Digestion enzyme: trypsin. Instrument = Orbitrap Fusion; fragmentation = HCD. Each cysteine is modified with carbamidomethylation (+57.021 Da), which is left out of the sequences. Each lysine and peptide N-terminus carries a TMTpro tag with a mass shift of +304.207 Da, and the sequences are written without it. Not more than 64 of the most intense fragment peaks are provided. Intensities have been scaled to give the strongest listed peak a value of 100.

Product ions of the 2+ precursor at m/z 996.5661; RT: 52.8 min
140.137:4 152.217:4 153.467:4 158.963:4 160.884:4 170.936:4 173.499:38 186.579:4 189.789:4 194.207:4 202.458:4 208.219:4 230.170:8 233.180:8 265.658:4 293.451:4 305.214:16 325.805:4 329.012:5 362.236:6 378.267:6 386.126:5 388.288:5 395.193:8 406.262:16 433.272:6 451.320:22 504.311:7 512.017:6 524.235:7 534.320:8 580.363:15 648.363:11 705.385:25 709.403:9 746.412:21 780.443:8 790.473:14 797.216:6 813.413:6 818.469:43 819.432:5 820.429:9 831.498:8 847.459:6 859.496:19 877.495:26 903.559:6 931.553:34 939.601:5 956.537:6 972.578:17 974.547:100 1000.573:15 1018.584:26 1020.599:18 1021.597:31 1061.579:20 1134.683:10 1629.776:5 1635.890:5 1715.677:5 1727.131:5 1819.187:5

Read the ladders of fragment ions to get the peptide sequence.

Taking the precursor at m/z 996.5661 with its charge of 2+, we get a neutral mass of 1991.118 Da.

y ions in order from the C-terminus, measured from water plus a proton (19.018):
y1 451.320: +432.302 = K(+304.21)
y2 580.363: +129.043 = E
y3 709.403: +129.040 = E
y4 780.443: +71.040 = A
y5 877.495: +97.052 = P
y6 974.547: +97.052 = P
y7 1061.579: +87.032 = S
Spacing between the final y ion and MH+: 930.55 = a gap that this step does not resolve

b-ion ladder, read starting at the N-terminus, from a single proton (1.007):
b1 406.262: +405.255 = T with the terminal +304.21
b2 534.320: +128.058 = Q
b3 648.363: +114.043 = N
b4 705.385: +57.022 = G
b5 818.469: +113.084 = L/I
b6 931.553: +113.084 = L/I
b7 1018.584: +87.031 = S

Peptide: TQNGLLSPPAEEK | calculated mass: 1991.118 Da. Note that the steps do not separate L from I.

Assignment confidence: 0.99
Peaks accounted for:
  451.32 y1
  580.36 y2
  709.40 y3
  780.44 y4
  877.50 y5
  974.55 y6
  1061.58 y7
  406.26 b1
  534.32 b2
  648.36 b3
  705.39 b4
  818.47 b5
  931.55 b6
  1018.58 b7
  956.54 y6-H2O
  1000.57 b7-H2O
  378.27 a1
  790.47 a5
  903.56 a6
  395.19 internal PPAE
  524.24 internal PPAEE
  305.21 tag ion